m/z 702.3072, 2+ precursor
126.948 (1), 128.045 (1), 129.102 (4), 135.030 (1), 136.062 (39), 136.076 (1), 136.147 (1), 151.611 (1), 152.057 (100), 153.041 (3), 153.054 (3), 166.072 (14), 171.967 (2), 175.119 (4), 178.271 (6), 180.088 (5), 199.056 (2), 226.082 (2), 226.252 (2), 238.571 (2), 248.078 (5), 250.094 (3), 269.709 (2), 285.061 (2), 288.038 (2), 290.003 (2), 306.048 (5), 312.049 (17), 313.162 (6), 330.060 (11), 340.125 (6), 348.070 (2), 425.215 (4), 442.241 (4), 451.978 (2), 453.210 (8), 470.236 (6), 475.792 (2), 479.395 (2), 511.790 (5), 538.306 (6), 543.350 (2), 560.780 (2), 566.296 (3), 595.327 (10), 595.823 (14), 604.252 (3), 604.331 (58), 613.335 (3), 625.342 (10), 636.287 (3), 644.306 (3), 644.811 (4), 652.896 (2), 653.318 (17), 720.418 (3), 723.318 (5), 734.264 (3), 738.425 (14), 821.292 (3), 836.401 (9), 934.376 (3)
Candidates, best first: unidentified

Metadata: Species in the dataset: Saccharomyces cerevisiae and Homo sapiens. Sample conditions: extract: phosphopeptides (Fe(III)-IMAC enrichment). Source instrument: Orbitrap Fusion Lumos.